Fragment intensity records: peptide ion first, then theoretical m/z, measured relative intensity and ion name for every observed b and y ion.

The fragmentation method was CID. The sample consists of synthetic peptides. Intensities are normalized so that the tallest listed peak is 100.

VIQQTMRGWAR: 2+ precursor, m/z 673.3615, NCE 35
213.160	7	b(2)
246.156	10	y(2)
323.183	6	y(5)(2+)
341.218	22	b(3)
388.703	4	y(6)(2+)
429.237	2	b(7)(2+)
432.235	13	y(3)
439.227	6	y(7)(2+)
457.747	4	b(8)(2+)
469.277	3	b(4)
489.257	80	y(4)
503.256	13	y(8)(2+)
567.285	32	y(9)(2+)
570.325	12	b(5)
586.306	12	b(10)(2+)
623.827	15	y(10)(2+)
645.358	25	y(5)
701.365	3	b(6)
776.398	4	y(6)
857.466	43	b(7)
877.446	7	y(7)
914.488	14	b(8)
1005.505	6	y(8)
1100.567	41	b(9)
1133.563	5	y(9)
1171.604	100	b(10)

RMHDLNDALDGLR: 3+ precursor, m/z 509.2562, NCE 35
175.119	10	y(1)
213.108	3	b(3)(2+)
230.629	2	y(4)(2+)
270.621	32	b(4)(2+)
287.171	2	y(5)(2+)
288.149	6	b(2)
322.690	1	y(6)(2+)
327.163	25	b(5)(2+)
345.224	34	y(3)
380.203	3	y(7)(2+)
384.185	26	b(6)(2+)
425.208	13	b(3)
437.225	3	y(8)(2+)
441.698	92	b(7)(2+)
460.251	69	y(4)
477.217	100	b(8)(2+)
493.767	6	y(9)(2+)
533.759	22	b(9)(2+)
540.235	24	b(4)
551.280	2	y(10)(2+)
573.336	71	y(5)
591.272	13	b(10)(2+)
619.810	4	y(11)(2+)
644.373	33	y(6)
653.319	13	b(5)
676.325	4	b(12)(2+)
759.400	27	y(7)
767.362	4	b(6)
873.442	18	y(8)
882.389	2	b(7)
953.426	6	b(8)
986.527	2	y(9)

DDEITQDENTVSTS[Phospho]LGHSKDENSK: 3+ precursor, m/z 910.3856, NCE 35
348.188	2	y(3)
360.104	26	b(3)
360.680	3	y(6)(2+)
404.196	1	y(7)(2+)
473.188	18	b(4)
477.230	3	y(4)
501.236	4	y(9)(2+)
557.778	8	y(10)(2+)
574.235	10	b(5)
592.257	9	y(5)
641.277	7	y(11)(2+)
691.801	2	y(12)(2+)
702.294	3	b(6)
720.352	7	y(6)
735.317	26	y(13)(2+)
784.851	20	y(14)(2+)
807.384	5	y(7)
817.321	5	b(7)
835.375	12	y(15)(2+)
892.397	36	y(16)(2+)
944.443	2	y(8)
946.364	3	b(8)
956.918	17	y(17)(2+)
961.886	2	b(17)(2+)
1001.465	3	y(9)
1005.402	13	b(18)(2+)
1014.431	58	y(18)(2+)
1060.406	4	b(9)
1069.450	33	b(19)(2+)
1078.461	17	y(19)(2+)
1114.549	3	y(10)
1126.963	7	b(20)(2+)
1128.984	100	y(20)(2+)
1161.454	4	b(10)
1185.526	28	y(21)(2+)
1191.484	2	b(21)(2+)
1248.506	1	b(22)(2+)
1260.523	4	b(11)
1292.022	1	b(23)(2+)
1469.627	2	y(13)

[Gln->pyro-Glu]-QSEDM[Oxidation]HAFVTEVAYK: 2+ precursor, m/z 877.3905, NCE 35
310.176	21	y(2)
328.114	2	b(3)
381.213	28	y(3)
399.640	1	b(7)(2+)
443.141	11	b(4)
473.174	2	b(8)(2+)
480.282	33	y(4)
514.277	3	y(9)(2+)
522.708	5	b(9)(2+)
573.232	9	b(10)(2+)
582.806	27	y(10)(2+)
590.176	7	b(5)
609.324	14	y(5)
637.753	7	b(11)(2+)
656.324	67	y(11)(2+)
687.288	6	b(12)(2+)
710.372	67	y(6)
713.837	9	y(12)(2+)
722.806	6	b(13)(2+)
727.235	47	b(6)
778.359	9	y(13)(2+)
798.272	63	b(7)
804.338	3	b(14)(2+)
809.440	55	y(7)
821.875	7	y(14)(2+)
945.341	42	b(8)
956.509	100	y(8)
1027.546	84	y(9)
1044.409	50	b(9)
1145.457	5	b(10)
1164.605	35	y(10)
1274.499	33	b(11)
1311.640	5	y(11)
1373.568	29	b(12)
1426.667	2	y(12)
1444.605	38	b(13)
1607.668	11	b(14)

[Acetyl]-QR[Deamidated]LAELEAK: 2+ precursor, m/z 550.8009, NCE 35
218.150	31	y(2)
328.162	4	b(2)
347.193	3	y(3)
441.246	2	b(3)
442.230	2	b(7)(2+)
460.277	18	y(4)
465.766	17	y(8)(2+)
477.748	1	b(8)(2+)
512.283	8	b(4)
589.319	3	y(5)
641.325	35	b(5)
660.356	5	y(6)
754.409	19	b(6)
773.440	6	y(7)
883.452	100	b(7)
954.489	33	b(8)

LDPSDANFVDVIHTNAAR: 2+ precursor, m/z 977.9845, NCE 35
413.203	1	b(4)
431.236	3	y(4)
532.284	5	y(5)
599.267	1	b(6)
669.343	16	y(6)
713.310	1	b(7)
714.373	7	y(13)(2+)
771.887	1	y(14)(2+)
782.427	10	y(7)
855.410	17	b(16)(2+)
860.378	3	b(8)
863.929	100	y(16)(2+)
881.495	10	y(8)
921.442	3	y(17)(2+)
959.447	13	b(9)
996.522	14	y(9)
1074.474	4	b(10)
1095.591	8	y(10)
1173.542	4	b(11)
1242.659	5	y(11)
1286.626	4	b(12)
1356.702	5	y(12)
1423.685	3	b(13)
1427.739	4	y(13)
1524.733	1	b(14)

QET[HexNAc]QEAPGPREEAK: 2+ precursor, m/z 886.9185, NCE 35
258.108	3	b(2)
347.193	9	y(3)
442.235	8	y(8)(2+)
476.235	5	y(4)
542.275	1	y(10)(2+)
562.235	2	b(3)
606.304	7	y(11)(2+)
632.336	3	y(5)
729.389	16	y(6)
758.368	49	y(12)(2+)
778.347	91	b(12)(2+)
786.410	79	y(7)
813.866	31	b(13)(2+)
819.337	13	b(5)
822.889	28	y(13)(2+)
883.463	4	y(8)
954.500	100	y(9)
1083.543	15	y(10)
1211.601	11	y(11)
1297.602	8	b(10)
1555.687	30	b(12)
1644.771	2	y(13)

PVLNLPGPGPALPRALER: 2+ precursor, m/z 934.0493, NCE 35
310.213	7	b(3)
417.246	3	y(3)
424.255	33	b(4)
488.283	12	y(4)
537.340	29	b(5)
588.846	16	y(11)(2+)
617.357	7	y(12)(2+)
634.392	3	b(6)
644.384	5	y(5)
665.883	100	y(13)(2+)
691.414	5	b(7)
722.425	26	y(14)(2+)
725.930	7	b(15)(2+)
741.437	19	y(6)
779.447	24	y(15)(2+)
782.472	3	b(16)(2+)
788.466	3	b(8)
835.989	38	y(16)(2+)
845.488	5	b(9)
846.993	5	b(17)(2+)
854.521	7	y(7)
885.523	17	y(17)(2+)
925.558	95	y(8)
1013.578	3	b(11)
1022.611	9	y(9)
1079.632	3	y(10)
1126.662	10	b(12)
1176.685	16	y(11)
1233.706	7	y(12)
1330.759	59	y(13)
1379.816	9	b(14)
1443.843	3	y(14)
1450.853	3	b(15)
1563.937	3	b(16)
1692.979	78	b(17)

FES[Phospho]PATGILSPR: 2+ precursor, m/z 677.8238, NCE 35
272.172	33	y(2)
277.118	22	b(2)
321.700	2	y(6)(2+)
359.204	88	y(3)
372.224	7	y(7)(2+)
444.117	50	b(3)
456.269	13	y(9)(2+)
472.288	64	y(4)
539.768	16	y(10)(2+)
541.169	3	b(4)
585.372	26	y(5)
604.290	4	y(11)(2+)
612.207	14	b(5)
642.393	82	y(6)
713.254	4	b(6)
743.441	69	y(7)
770.276	1	b(7)
814.478	8	y(8)
883.360	5	b(8)
911.531	100	y(9)
996.444	10	b(9)
1078.529	19	y(10)
1083.476	8	b(10)
1180.529	2	b(11)
1207.572	2	y(11)

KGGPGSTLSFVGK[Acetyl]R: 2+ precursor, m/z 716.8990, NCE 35
243.145	4	b(3)
340.198	2	b(4)
345.224	6	y(2)
397.219	4	b(5)
402.246	42	y(3)
484.251	13	b(6)
501.314	30	y(4)
516.280	2	b(11)(2+)
518.793	3	y(9)(2+)
547.304	3	y(10)(2+)
585.299	11	b(7)
595.830	36	y(11)(2+)
624.341	30	y(12)(2+)
629.843	3	b(13)(2+)
648.383	40	y(5)
652.852	26	y(13)(2+)
698.383	77	b(8)
735.415	100	y(6)
785.415	7	b(9)
848.499	60	y(7)
932.484	12	b(10)
949.547	74	y(8)
1031.552	30	b(11)
1036.579	32	y(9)
1088.573	4	b(12)
1093.600	21	y(10)
1190.653	35	y(11)
1247.674	21	y(12)
1258.679	17	b(13)
1304.696	68	y(13)

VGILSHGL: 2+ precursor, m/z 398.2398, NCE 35
132.102	3	y(1)
157.097	14	b(2)
189.123	2	y(2)
270.181	33	b(3)
320.195	43	y(6)(2+)
326.182	7	y(3)
332.692	5	b(7)(2+)
348.706	2	y(7)(2+)
383.265	21	b(4)
413.214	53	y(4)
470.297	2	b(5)
526.298	100	y(5)
607.356	3	b(6)
639.382	39	y(6)
664.378	5	b(7)
696.404	44	y(7)

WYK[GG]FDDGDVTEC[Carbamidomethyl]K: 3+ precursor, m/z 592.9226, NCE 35
269.121	5	y(4)(2+)
307.143	7	y(2)
318.655	9	y(5)(2+)
350.150	9	b(2)
370.182	1	b(4)(2+)
376.168	3	y(6)(2+)
404.679	6	y(7)(2+)
427.695	4	b(5)(2+)
436.186	18	y(3)
462.192	7	y(8)(2+)
485.209	10	b(6)(2+)
513.719	24	b(7)(2+)
519.706	5	y(9)(2+)
537.234	100	y(4)
571.233	35	b(8)(2+)
620.767	33	b(9)(2+)
636.302	29	y(5)
671.291	34	b(10)(2+)
714.309	61	y(11)(2+)
735.812	3	b(11)(2+)
739.356	6	b(4)
751.329	12	y(6)
795.841	45	y(12)(2+)
808.351	9	y(7)
815.828	4	b(12)(2+)
854.383	3	b(5)
923.378	8	y(8)
969.410	3	b(6)
1026.432	2	b(7)
1038.404	4	y(9)
1141.458	5	b(8)

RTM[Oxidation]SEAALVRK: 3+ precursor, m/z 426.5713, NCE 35
129.582	3	b(2)(2+)
147.113	3	y(1)
258.156	6	b(2)
293.705	8	y(5)(2+)
303.214	3	y(2)
311.137	4	b(5)(2+)
329.224	15	y(6)(2+)
346.655	4	b(6)(2+)
382.174	3	b(7)(2+)
393.745	3	y(7)(2+)
402.282	22	y(3)
405.191	100	b(3)
438.716	1	b(8)(2+)
492.223	4	b(4)
510.779	2	y(9)(2+)
515.366	17	y(4)
561.303	1	y(10)(2+)
566.301	12	b(10)(2+)
586.404	11	y(5)
621.266	8	b(5)
657.441	7	y(6)
692.303	7	b(6)
763.340	5	b(7)